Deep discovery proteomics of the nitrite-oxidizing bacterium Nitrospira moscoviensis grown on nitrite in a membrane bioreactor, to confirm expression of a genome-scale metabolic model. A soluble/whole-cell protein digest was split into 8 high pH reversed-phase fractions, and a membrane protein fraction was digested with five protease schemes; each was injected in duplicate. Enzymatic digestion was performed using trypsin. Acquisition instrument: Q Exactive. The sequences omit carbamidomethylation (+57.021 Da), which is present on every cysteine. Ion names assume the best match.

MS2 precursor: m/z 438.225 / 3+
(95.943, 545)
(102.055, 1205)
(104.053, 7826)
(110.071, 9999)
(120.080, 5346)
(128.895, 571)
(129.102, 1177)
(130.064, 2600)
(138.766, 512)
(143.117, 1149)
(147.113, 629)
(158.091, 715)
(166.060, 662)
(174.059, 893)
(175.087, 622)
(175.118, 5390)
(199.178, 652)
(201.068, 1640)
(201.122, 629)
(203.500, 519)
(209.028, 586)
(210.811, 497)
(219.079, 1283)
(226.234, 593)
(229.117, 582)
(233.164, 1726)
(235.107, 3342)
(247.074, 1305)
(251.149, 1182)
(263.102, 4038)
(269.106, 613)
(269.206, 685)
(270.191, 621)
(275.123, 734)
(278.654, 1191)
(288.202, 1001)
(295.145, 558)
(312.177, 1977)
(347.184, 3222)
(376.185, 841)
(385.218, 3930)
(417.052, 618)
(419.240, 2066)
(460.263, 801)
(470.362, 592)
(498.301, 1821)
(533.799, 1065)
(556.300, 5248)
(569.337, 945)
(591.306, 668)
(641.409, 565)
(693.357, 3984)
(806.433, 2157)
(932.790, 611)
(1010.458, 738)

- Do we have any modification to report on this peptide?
  No.

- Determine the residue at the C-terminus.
  Arginine, symbol R.

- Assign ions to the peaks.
  y1 +R (175.118), y2 +L (288.202), y3 +M (419.240), y4 +H (556.300), y4(2+) (278.654), y5 +H (693.357), y5(2+) (347.184), y6 +L (806.433), y7(2+) +L (460.263), y8(2+) +F (533.799), y9(2+) +D (591.306), b2 +MD (247.074), y1-NH3 (158.091), y2-H2O (270.191), a2 (219.079), int(DF-CO) (235.107), int(LH) (251.149), int(DF) (263.102), int(HM) (269.106), int(HH) (275.123), int(DFL) (376.185), immonium M (104.053), immonium H (110.071), immonium F (120.080)

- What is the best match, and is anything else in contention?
  MDFLLHHMLR 99%

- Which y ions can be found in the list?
  y1, y2, y3, y4, y5, y6, y7, y8 and y9.

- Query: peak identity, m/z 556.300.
  The peak at m/z 556.300 comes from y4, that is, the last 4 residues (HMLR), charge 1+.

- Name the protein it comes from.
  Long-chain fatty acid-CoA ligase (fadD, A0A0K2GFN8), residues 1 to 10.